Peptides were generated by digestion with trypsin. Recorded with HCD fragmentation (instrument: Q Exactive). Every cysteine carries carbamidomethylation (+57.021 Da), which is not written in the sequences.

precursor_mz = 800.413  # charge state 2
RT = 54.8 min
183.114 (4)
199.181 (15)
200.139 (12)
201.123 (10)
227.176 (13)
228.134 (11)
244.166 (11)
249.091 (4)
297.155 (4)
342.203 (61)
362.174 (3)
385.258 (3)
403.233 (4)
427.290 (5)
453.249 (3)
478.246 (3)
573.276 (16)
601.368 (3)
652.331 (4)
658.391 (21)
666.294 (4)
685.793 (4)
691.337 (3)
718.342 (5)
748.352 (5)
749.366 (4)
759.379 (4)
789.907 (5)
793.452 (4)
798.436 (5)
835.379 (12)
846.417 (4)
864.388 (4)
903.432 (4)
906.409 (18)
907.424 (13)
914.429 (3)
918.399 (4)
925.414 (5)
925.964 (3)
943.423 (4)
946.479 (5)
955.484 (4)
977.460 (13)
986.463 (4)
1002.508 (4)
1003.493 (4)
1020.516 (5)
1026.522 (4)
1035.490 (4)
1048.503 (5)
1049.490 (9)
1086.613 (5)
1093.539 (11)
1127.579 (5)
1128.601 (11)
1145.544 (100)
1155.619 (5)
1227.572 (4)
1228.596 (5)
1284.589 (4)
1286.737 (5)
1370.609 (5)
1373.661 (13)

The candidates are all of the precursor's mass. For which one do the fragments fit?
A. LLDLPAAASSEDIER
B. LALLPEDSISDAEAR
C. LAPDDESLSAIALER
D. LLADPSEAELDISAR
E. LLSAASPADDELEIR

Candidate A. Matched b and y ions stand at 10 for A, 0 for B, 1 for C, 3 for D and 2 for E.

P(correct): 99%
Interpreted peaks: y11 (1145.544); b3 (342.203); y8 (906.409); y11++ (573.276); a2 (199.181); b2 (227.176); y9 (977.460); y13 (1373.661); y7 (835.379); y10 (1048.503); y6 (748.352)